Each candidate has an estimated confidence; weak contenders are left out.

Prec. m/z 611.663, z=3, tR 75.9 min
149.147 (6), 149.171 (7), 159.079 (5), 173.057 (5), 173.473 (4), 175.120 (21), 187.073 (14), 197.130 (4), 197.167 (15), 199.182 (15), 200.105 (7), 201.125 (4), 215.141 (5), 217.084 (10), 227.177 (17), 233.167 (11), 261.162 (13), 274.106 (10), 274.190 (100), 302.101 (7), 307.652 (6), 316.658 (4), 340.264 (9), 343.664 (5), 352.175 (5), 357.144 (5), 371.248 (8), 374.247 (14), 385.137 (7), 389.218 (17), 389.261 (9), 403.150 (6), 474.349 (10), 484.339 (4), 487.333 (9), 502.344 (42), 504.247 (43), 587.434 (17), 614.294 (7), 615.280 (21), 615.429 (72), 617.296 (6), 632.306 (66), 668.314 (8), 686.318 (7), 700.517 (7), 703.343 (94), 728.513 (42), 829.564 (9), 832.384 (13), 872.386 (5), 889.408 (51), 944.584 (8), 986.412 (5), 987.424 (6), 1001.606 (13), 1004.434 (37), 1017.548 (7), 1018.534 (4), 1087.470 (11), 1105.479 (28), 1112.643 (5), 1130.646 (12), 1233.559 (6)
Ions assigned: y1 +R at 175.120, y2 +V at 274.190, y3 +D at 389.218, y4 +D at 504.247, y5 +Q at 632.306, y5(2+) at 316.658, y6 +A at 703.343, y6(2+) at 352.175, y7 +E at 832.384, y8 +G at 889.408, y9 +D at 1004.434, y10 +T at 1105.479, b3 +KFL at 389.261, b4 +I at 502.344, b5 +L at 615.429, b6 +I at 728.513, b7 +T at 829.564, b8 +D at 944.584, b9 +G at 1001.606, b10 +E at 1130.646, y5-H2O at 614.294, y5-NH3 at 615.280, y5-H2O(2+) at 307.652, y6-NH3 at 686.318, y6-NH3(2+) at 343.664, y8-NH3 at 872.386, y9-H2O at 986.412, y10-H2O at 1087.470, b3-H2O at 371.248, b4-H2O at 484.339, b10-H2O at 1112.643, a4 at 474.349, a5 at 587.434, a6 at 700.517, internal GE-CO at 159.079, internal DG at 173.057, internal GE at 187.073, internal IT-H2O at 197.130, internal LI-CO at 199.182, internal AQ at 200.105, internal IT at 215.141, internal TD at 217.084, internal LI at 227.177, internal FL-CO at 233.167, internal FL at 261.162, internal TDG at 274.106, internal DGE at 302.101, internal LIL at 340.264, internal FLI at 374.247, internal TDGE at 403.150, internal FLIL at 487.333, y9-H2O+i at 987.424
Ranked matches: {"KFLILITDGEAQDDVR": 0.99}
Monoisotopic mass: 1831.9680 Da | Matched intensity: 92% | Bond coverage: 13 of 15 | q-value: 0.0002 | Neutral mass: 1831.967 Da | Order not shown by the fragments: K1-L3

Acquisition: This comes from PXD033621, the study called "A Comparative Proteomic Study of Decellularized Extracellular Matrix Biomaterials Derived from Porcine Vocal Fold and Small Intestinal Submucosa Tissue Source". The sample comes from Sus scrofa. Sample details: material: small intestinal submucosa; treatment: decellularized (commercial). Proteolytic enzyme: trypsin. Spectrometer: Orbitrap Fusion.